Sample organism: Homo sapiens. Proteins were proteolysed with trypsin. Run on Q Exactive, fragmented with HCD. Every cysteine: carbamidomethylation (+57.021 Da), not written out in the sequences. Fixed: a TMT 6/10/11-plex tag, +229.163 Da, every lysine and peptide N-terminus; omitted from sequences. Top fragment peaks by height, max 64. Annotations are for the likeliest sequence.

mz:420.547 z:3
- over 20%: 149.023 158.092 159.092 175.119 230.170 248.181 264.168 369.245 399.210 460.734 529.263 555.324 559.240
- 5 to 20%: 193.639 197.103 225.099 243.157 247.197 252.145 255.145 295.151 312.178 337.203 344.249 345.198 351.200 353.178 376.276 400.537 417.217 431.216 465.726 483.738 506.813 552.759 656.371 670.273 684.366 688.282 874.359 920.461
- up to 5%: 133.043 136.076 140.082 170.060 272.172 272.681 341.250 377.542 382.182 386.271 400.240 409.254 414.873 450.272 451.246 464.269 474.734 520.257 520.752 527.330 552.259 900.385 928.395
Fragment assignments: 133.043 [imm. C(cam)] | 158.092 [y1-NH3+] | 159.092 [imm. W] | 175.119 [y1+] | 193.639 [b1++] | 197.103 [int(SH-CO)] | 225.099 [int(SH)] | 230.170 [tag ion] | 295.151 [y2-NH3+] | 312.178 [y2+] | 351.200 [b3++] | 382.182 [y3-NH3+] | 386.271 [b1+] | 399.210 [y3+] | 414.873 [precursor-NH3+++] | 431.216 [b4++] | 465.726 [b5-H2O++] | 474.734 [b5++] | 555.324 [b2-NH3+] | 559.240 [y4+] | 670.273 [y5-H2O+] | 684.366 [b3-NH3+] | 688.282 [y5+] | 874.359 [y6+]
Plausible peptides: {"RWECSHR": "99%"}
Formula: C50[13C]4H83N18[15N]O14S
Calculated mass: 1258.6192 Da
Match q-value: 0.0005
Taxon: Homo sapiens